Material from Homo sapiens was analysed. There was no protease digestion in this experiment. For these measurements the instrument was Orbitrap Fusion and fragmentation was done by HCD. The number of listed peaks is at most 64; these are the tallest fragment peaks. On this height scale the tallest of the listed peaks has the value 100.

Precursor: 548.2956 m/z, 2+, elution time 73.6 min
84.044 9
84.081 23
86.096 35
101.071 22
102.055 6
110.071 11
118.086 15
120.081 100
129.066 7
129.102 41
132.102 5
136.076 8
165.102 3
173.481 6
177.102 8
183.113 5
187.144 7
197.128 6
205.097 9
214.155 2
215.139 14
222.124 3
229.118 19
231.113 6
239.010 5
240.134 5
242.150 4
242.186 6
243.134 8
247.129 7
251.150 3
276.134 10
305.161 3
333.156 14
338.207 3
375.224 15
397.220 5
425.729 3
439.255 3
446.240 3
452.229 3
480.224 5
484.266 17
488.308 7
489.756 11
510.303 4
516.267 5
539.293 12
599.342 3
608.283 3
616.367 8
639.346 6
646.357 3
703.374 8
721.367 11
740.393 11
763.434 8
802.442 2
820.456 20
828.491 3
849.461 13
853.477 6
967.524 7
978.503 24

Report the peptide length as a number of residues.
A total of 10 residues.

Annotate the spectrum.
* 84.044 = imm. E-H2O
* 84.081 = imm. K-NH3
* 86.096 = imm. L/I
* 101.071 = a2
* 102.055 = imm. E
* 118.086 = y1
* 120.081 = imm. F
* 129.066 = b2
* 177.102 = int. FG-CO
* 205.097 = int. FG
* 214.155 = int. QL-CO
* 229.118 = y2-H2O
* 242.150 = int. QL
* 242.186 = int. LK
* 247.129 = y2
* 276.134 = b3
* 305.161 = a4
* 333.156 = b4
* 375.224 = y3
* 446.240 = int. GFQL
* 452.229 = a5
* 480.224 = b5
* 484.266 = y8 2+
* 488.308 = y4
* 489.756 = b9 2+
* 539.293 = precursor-H2O 2+
* 599.342 = y5-NH3
* 608.283 = b6
* 616.367 = y5
* 721.367 = b7
* 763.434 = y6
* 802.442 = y7-H2O
* 820.456 = y7
* 849.461 = b8
* 967.524 = y8
* 978.503 = b9

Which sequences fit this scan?
GAFGFQLKEV - very high
Likely co-fragmented peptide: ELLTELHQL (2+, m/z 548.31): y1 132.102, b2 243.134, y3 397.220, y4 510.303, y5 639.346, y6 740.393, y7 853.477